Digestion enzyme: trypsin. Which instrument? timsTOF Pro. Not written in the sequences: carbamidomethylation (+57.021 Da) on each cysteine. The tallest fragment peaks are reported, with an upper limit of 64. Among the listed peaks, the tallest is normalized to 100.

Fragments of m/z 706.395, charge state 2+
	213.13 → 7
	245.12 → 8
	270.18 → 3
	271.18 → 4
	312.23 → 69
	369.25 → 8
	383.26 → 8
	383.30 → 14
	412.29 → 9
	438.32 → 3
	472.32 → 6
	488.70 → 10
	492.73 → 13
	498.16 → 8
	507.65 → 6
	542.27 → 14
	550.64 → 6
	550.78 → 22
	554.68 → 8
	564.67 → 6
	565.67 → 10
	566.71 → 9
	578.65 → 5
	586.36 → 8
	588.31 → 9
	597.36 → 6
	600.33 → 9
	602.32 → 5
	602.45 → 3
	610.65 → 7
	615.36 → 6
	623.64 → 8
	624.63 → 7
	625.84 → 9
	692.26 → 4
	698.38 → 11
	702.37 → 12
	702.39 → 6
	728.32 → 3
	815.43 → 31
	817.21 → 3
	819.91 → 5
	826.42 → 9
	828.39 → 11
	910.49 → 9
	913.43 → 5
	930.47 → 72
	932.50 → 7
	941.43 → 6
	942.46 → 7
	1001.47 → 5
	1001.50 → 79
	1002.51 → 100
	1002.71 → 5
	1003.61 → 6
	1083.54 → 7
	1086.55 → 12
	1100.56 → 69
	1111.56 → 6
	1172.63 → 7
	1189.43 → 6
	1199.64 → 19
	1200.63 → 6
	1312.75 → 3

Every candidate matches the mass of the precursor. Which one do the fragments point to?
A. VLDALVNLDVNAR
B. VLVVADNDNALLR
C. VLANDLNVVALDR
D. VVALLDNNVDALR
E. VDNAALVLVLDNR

B - VLVVADNDNALLR. Count the b and y ions that match: 2 for A, 12 for B, 2 for C, 2 for D and 0 for E.

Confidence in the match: 99%
Peak labels: 312.23 (b3), 383.26 (int(LVVA)), 472.32 (y4), 542.27 (y10-NH3(2+)), 550.78 (y10(2+)), 586.36 (y5), 597.36 (b6), 600.33 (y11(2+)), 815.43 (y7), 826.42 (b8), 913.43 (y8-NH3), 930.47 (y8), 1001.50 (y9), 1083.54 (y10-NH3), 1100.56 (y10), 1199.64 (y11)